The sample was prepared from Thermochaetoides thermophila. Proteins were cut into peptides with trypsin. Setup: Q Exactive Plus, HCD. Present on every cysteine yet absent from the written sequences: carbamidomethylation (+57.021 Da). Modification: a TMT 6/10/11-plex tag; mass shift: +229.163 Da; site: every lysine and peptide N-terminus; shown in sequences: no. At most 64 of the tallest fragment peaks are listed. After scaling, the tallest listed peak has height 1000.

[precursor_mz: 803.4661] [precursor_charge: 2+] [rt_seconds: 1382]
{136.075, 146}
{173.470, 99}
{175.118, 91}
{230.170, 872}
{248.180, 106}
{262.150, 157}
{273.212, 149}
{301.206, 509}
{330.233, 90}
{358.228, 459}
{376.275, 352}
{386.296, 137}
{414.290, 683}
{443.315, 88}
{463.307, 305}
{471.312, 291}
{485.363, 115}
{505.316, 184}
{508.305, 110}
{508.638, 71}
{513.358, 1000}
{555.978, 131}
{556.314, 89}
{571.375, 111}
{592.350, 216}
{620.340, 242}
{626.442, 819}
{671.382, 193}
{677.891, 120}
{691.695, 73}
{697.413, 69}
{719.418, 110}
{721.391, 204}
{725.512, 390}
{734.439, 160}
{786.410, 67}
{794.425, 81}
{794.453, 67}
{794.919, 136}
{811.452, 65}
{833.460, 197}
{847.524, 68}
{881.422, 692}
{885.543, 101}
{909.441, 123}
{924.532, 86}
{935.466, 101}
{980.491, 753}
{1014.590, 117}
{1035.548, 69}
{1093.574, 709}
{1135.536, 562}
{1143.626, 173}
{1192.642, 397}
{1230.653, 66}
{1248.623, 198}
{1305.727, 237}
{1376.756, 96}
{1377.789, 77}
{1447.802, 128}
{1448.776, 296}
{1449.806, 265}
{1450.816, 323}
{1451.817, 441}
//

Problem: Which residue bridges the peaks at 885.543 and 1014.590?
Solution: Difference 129.047, in line with glutamate (E) (residue mass 129.043).

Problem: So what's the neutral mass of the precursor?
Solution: 1604.918 Da [(m/z − 1.00728) × 2].

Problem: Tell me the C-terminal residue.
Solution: The residue is lysine (K).

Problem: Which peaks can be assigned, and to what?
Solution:
y1	376.275
y2	463.307
y3	592.350
y4	721.391
y5	881.422
y6	980.491
y7	1093.574
y8	1192.642
y9	1305.727
b1	301.206
b2	414.290
b3	513.358
b4	626.442
b5	725.512
b6	885.543
b7	1014.590
b8	1143.626
b9	1230.653
a1	273.212
a2	386.296
a3	485.363
tag ion	230.170

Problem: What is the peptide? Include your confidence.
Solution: ALVIVCEESK
ID confidence: high, 99%
Alternative assignments: none

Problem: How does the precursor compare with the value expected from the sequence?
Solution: Calculated m/z 803.4679 implies an error of -2.3 ppm.

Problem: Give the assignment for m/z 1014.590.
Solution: That peak, m/z 1014.590, is b7: the first 7 residues (ALVIVCE), charge 1+.